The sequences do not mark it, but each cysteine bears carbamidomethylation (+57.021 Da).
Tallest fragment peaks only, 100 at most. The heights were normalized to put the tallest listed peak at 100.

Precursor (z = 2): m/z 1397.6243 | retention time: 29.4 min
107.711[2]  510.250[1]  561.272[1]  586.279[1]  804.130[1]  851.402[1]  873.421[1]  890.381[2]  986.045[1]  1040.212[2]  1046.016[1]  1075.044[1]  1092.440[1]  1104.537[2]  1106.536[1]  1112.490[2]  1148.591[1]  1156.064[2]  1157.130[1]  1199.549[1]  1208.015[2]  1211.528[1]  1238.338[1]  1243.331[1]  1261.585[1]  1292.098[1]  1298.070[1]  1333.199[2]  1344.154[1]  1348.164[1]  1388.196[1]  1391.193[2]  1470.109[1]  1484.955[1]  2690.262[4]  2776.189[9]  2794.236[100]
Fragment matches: 510.250 y4; 890.381 b9; 1092.440 y9-18; 1261.585 y21^2; 2794.236 precursor
Best match: NASTVSSNEYEFIELNNQDEEYAK, possible, 60%
Measured neutral mass: 2793.234 Da

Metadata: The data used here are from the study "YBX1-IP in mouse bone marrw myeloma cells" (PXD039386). Sample organism: Mus musculus. Sample details: material: bone marrow myeloma cells; treatment: immunoprecipitation with anti-YBX1 antibody; extract: YBX1 immunoprecipitate, in-gel trypsin digest. Peptides were generated by digestion with trypsin. Mass spectrometer: Q Exactive HF. Fragmentation method: CID.